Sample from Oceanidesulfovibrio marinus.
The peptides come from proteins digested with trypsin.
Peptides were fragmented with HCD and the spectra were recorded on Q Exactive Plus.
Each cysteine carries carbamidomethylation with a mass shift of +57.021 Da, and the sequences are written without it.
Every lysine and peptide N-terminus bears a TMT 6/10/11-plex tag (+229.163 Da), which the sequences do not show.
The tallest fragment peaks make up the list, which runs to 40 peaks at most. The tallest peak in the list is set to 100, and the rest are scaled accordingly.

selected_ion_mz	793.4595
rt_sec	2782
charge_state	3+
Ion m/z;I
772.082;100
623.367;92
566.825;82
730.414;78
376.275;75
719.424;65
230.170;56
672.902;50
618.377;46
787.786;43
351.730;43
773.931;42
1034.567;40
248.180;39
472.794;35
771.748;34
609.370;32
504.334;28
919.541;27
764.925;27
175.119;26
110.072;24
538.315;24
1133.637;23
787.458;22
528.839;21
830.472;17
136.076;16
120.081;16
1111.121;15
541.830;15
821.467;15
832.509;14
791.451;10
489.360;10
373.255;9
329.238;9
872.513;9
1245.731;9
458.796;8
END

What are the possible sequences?
KDLEMGIVDSLTNQK, very high, 99%

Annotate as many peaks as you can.
  230.17 whole tag
  351.73 b2++
  376.28 y1+
  472.79 b4++
  504.33 y2+
  538.32 b5++
  566.83 b6++
  618.38 y3+
  623.37 b7++
  672.90 b8++
  719.42 y4+
  730.41 b9++
  764.93 b10-H2O++
  773.93 b10++
  787.46 parent-H2O+++
  787.79 parent-NH3+++
  821.47 b11-H2O++
  830.47 b11++
  832.51 y5+
  919.54 y6+
  1034.57 y7+
  1133.64 y8+
  1245.73 b7+

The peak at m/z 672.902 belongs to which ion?
m/z 672.902: b8++, the first 8 residues (KDLEMGIV), charge 2+.